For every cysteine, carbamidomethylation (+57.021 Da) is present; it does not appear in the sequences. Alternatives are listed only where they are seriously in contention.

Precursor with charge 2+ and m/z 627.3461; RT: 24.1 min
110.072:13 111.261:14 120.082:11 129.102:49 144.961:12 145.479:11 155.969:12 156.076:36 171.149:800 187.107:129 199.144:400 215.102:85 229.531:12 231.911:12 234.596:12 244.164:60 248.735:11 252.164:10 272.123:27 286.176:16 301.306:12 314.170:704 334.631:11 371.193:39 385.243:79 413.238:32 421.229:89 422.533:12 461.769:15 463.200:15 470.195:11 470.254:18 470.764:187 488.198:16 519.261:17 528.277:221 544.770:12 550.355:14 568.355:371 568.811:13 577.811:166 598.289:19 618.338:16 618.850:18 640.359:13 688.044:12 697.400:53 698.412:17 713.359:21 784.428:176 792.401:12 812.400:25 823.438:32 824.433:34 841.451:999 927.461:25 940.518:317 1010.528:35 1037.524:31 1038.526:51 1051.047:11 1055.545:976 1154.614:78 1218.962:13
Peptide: VVDVGSEPRAPK, probability 0.99
Modified residues: none | Elemental formula: C54H92N16O18 | Mass error: +0.1 ppm | Matched intensity: 92% | Backbone bonds with an ion: 8 of 11
Peak identities: {"244.164": "y2", "568.355": "y5", "697.400": "y6", "784.428": "y7", "841.451": "y8", "421.229": "y8(2+)", "940.518": "y9", "470.764": "y9(2+)", "1055.545": "y10", "528.277": "y10(2+)", "1154.614": "y11", "577.811": "y11(2+)", "199.144": "b2", "314.170": "b3", "413.238": "b4", "1010.528": "b10", "129.102": "y1-H2O", "823.438": "y8-H2O", "1038.526": "y10-NH3", "568.811": "y11-H2O(2+)", "171.149": "a2", "286.176": "a3", "385.243": "a4", "618.338": "p-H2O(2+)", "187.107": "internal VD-CO", "215.102": "internal VD", "272.123": "internal DVG", "371.193": "internal VDVG"}

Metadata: Organism of origin: Homo sapiens. Peptide fragmentation: HCD.